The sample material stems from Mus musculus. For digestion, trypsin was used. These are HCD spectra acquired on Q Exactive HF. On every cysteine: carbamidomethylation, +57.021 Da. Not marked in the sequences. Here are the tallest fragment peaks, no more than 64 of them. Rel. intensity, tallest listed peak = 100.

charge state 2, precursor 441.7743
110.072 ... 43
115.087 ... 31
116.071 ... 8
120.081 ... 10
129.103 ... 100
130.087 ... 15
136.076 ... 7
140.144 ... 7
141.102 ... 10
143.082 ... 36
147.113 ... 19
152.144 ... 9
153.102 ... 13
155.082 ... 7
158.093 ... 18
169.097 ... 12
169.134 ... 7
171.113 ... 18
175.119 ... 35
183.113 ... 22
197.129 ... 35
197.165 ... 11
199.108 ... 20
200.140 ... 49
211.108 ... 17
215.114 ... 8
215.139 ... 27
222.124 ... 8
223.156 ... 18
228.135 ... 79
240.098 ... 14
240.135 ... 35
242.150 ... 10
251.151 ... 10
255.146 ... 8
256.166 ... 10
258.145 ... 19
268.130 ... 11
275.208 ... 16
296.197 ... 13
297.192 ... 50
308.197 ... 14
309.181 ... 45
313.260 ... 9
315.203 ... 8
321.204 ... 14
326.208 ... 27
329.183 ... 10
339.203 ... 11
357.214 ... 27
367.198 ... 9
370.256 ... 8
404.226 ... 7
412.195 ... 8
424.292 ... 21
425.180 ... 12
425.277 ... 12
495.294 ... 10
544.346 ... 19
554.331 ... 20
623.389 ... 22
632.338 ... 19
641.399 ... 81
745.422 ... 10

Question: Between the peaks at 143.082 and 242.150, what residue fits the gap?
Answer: A difference of 99.068 is observed; it matches valine (V), residue mass 99.068.

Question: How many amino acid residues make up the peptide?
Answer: Number of residues: 9.

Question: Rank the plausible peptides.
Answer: {"AAVPTPAKK": "near certain, 98%"}

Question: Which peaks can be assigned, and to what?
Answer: 115.087 (a2), 129.103 (y1-H2O), 130.087 (y1-NH3), 143.082 (b2), 147.113 (y1), 242.150 (b3), 275.208 (y2), 297.192 (internal-PAK), 321.204 (y6 2+), 339.203 (b4), 367.198 (internal-PTPA), 495.294 (internal-PTPAK), 544.346 (y5), 623.389 (y6-H2O), 641.399 (y6)